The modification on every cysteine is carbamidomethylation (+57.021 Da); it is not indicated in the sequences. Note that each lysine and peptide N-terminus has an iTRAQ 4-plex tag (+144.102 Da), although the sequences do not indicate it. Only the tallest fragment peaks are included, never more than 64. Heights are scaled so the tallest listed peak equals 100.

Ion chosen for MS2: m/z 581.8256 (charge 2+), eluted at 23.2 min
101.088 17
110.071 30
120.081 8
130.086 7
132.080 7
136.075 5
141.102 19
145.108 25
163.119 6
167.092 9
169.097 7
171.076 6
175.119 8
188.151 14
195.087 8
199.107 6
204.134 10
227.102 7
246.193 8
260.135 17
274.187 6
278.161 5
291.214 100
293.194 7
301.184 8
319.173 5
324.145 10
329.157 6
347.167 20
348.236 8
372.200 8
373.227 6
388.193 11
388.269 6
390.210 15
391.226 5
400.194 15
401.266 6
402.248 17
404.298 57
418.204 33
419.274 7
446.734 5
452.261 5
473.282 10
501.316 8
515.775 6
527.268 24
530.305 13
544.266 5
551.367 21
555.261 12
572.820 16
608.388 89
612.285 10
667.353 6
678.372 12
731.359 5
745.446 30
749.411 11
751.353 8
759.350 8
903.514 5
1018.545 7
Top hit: DSAHGFLK, probability 0.99
Mods: only the fixed ones | Calculated mass: 1161.6386 Da | Error: -1.7 ppm | Explained intensity: 65% | Bond coverage: 7 of 7 | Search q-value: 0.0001 | Protein: Serotransferrin (TF, P02787) | Position in protein: 316-323 | Organism: Homo sapiens | Observed mass: 1161.637 Da
Labelled peaks:
101.088 17 <unknown>
110.071 30 <imm H>
120.081 8 <imm F>
130.086 7 <unknown>
132.080 7 <unknown>
136.075 5 <unknown>
141.102 19 <unknown>
145.108 25 <tag ion>
163.119 6 <unknown>
167.092 9 <int. HG-CO>
169.097 7 <unknown>
171.076 6 <unknown>
175.119 8 <unknown>
188.151 14 <unknown>
195.087 8 <int. HG>
199.107 6 <unknown>
204.134 10 <unknown>
227.102 7 <unknown>
246.193 8 <unknown>
260.135 17 <b1>
274.187 6 <y1-NH3>
278.161 5 <unknown>
291.214 100 <y1>
293.194 7 <unknown>
301.184 8 <unknown>
319.173 5 <a2>
324.145 10 <unknown>
329.157 6 <b2-H2O>
347.167 20 <b2>
348.236 8 <unknown>
372.200 8 <unknown>
373.227 6 <y5++>
388.193 11 <unknown>
388.269 6 <unknown>
390.210 15 <a3>
391.226 5 <unknown>
400.194 15 <b3-H2O>
401.266 6 <unknown>
402.248 17 <unknown>
404.298 57 <y2>
418.204 33 <b3>
419.274 7 <unknown>
446.734 5 <unknown>
452.261 5 <y7++>
473.282 10 <unknown>
501.316 8 <unknown>
515.775 6 <unknown>
527.268 24 <a4>
530.305 13 <unknown>
544.266 5 <unknown>
551.367 21 <y3>
555.261 12 <b4>
572.820 16 <precursor-H2O++>
608.388 89 <y4>
612.285 10 <b5>
667.353 6 <unknown>
678.372 12 <unknown>
731.359 5 <a6>
745.446 30 <y5>
749.411 11 <unknown>
751.353 8 <unknown>
759.350 8 <b6>
903.514 5 <y7>
1018.545 7 <unknown>

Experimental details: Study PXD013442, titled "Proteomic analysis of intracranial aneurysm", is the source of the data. Source organism: Homo sapiens. The sample: material: brain vessel tissue; groups in itraq mix: control and three intracranial aneurysm subgroups (pooled). Cleaved with trypsin. Instrument = LTQ Orbitrap; fragmentation = HCD.